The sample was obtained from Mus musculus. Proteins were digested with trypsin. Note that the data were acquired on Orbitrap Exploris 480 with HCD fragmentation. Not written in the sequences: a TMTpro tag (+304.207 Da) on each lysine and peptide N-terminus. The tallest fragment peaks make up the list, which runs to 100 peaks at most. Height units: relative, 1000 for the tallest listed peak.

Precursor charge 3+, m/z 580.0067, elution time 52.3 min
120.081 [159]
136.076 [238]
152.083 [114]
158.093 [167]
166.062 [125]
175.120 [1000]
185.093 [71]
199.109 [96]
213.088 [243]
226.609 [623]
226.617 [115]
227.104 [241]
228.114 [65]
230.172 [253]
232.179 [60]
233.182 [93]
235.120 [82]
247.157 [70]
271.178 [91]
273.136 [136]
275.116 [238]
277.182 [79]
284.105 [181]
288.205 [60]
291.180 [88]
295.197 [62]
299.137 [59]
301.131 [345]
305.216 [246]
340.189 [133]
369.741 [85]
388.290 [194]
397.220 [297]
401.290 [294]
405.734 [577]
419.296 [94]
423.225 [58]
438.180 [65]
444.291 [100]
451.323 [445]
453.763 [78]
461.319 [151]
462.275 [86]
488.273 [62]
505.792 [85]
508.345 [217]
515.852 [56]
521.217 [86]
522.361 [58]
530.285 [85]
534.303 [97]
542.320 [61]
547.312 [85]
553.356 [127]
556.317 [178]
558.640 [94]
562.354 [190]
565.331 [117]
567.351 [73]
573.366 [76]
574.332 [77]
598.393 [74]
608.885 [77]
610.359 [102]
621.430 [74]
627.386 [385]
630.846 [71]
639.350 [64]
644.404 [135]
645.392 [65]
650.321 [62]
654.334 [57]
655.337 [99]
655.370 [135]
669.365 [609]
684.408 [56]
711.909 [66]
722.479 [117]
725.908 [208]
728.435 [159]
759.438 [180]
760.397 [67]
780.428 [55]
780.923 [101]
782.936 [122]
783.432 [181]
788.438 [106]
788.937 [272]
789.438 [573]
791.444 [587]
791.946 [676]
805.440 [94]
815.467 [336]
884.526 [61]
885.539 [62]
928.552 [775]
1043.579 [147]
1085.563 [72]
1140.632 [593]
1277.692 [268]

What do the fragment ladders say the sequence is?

Precursor m/z 580.0067, charge 3+, neutral mass 1736.998 Da.

y ladder, read from the C-terminal end, beginning with water plus a proton (19.018):
y1 175.120: +156.102 = R
y2 288.205: +113.085 = L/I
y3 401.290: +113.085 = L/I
y5 627.386: +226.096 = maybe E + P; order not shown
y6 728.435: +101.049 = T
y7 815.467: +87.032 = S
y8 928.552: +113.085 = L/I
y9 1043.579: +115.027 = D
y10 1140.632: +97.053 = P
y11 1277.692: +137.060 = H
Delta (MH+ - last y): 460.31 = R with the terminal +304.21

So far the sequence reads RHPDLST[226.096 Da]LLR, with masses in place of the unread parts. Read L as L or I.

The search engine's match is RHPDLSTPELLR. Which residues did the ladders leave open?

The gap of 226.096 is PE, calculated 226.095.
Its calculated mass is 1736.986 Da, and the precursor gives 1736.998.

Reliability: confident, 99%
Marked peaks: 158.093 = y1-NH3, 175.120 = y1, 271.178 = y2-NH3, 288.205 = y2, 291.180 = b2-NH3^2, 305.216 = tag ion, 340.189 = int(PEL), 397.220 = b4-NH3^2, 401.290 = y3, 405.734 = b4^2, 453.763 = b5-NH3^2, 461.319 = b1, 462.275 = b5^2, 505.792 = b6^2, 547.312 = b7-H2O^2, 556.317 = b7^2, 574.332 = prec-NH3^3, 610.359 = y5-NH3, 627.386 = y5, 639.350 = y11^2, 669.365 = b9^2, 725.908 = b10^2, 728.435 = y6, 815.467 = y7, 928.552 = y8, 1043.579 = y9, 1140.632 = y10, 1277.692 = y11